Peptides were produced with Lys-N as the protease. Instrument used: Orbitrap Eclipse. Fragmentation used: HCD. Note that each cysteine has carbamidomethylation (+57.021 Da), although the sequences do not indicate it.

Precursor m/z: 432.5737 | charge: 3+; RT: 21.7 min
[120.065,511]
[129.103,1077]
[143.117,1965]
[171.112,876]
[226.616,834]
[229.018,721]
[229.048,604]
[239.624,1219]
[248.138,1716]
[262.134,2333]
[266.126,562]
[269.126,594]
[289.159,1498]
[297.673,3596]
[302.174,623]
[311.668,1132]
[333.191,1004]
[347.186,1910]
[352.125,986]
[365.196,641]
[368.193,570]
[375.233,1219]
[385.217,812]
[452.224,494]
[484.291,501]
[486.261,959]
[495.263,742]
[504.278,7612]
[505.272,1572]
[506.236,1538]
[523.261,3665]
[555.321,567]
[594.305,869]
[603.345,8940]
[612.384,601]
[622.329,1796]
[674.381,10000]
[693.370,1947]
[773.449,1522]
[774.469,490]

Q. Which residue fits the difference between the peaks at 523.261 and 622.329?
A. Between the peaks lies a gap of 99.068, matching valine (V), for which the residue mass is 99.068.

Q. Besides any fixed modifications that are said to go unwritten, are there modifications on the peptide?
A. None to report.

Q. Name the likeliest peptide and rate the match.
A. KEHGAVAVERVT
Certainty: 0.99
Lower-ranked matches: none in contention

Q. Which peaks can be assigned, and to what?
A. 120.065 -> y1, 143.117 -> int(AV-CO), 171.112 -> int(AV), 226.616 -> b4²⁺, 262.134 -> b5²⁺, 266.126 -> int(HGA), 302.174 -> y5²⁺, 311.668 -> b6²⁺, 347.186 -> b7²⁺, 375.233 -> y3, 385.217 -> int(VER), 452.224 -> b4, 486.261 -> y4-H2O, 495.263 -> a5, 504.278 -> y4, 506.236 -> b5-NH3, 523.261 -> b5, 603.345 -> y5, 622.329 -> b6, 674.381 -> y6, 693.370 -> b7, 773.449 -> y7

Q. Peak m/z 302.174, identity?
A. At m/z 302.174: y5²⁺, corresponding to the last 5 residues (VERVT), charge 2+.

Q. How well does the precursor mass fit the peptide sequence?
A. Calculation gives m/z 432.5737, hence an error of -0.1 ppm.